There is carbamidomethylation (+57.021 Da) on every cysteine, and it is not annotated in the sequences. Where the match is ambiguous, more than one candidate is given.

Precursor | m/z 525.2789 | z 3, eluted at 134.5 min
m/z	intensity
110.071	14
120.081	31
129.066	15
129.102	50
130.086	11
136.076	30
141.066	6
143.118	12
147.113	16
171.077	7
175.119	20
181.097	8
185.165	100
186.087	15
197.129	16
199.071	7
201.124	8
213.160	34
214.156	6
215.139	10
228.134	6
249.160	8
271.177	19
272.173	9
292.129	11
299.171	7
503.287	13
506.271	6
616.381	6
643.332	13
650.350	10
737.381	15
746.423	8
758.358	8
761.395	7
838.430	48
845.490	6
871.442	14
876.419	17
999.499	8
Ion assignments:
175.119,y1
272.173,y2
506.271,y4
643.332,y5
758.358,y6
871.442,y7
999.499,y8
129.066,b2
186.087,b3
299.171,b4
271.177,a4
228.134,internal GGL
110.071,immonium H
136.076,immonium Y
Best match: AGGLIYQLDHYAPR (99%)
Elemental formula: C72H108N20O20
Theoretical neutral mass: 1572.8049 Da
Backbone bonds with an ion: 10 of 13
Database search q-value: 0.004
Source protein: Trafficking protein particle complex subunit (TRAPPC4, H0YP37)
Protein positions: 12-25
Protein's organism: Taeniopygia guttata

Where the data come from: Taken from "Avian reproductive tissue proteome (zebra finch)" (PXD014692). Sample species: Taeniopygia guttata. Sample conditions: run type: fraction series; extract: RIPA buffer protein extract, SDS-PAGE in-gel tryptic digest. Protease for the digest: trypsin. Acquisition: HCD on Q Exactive.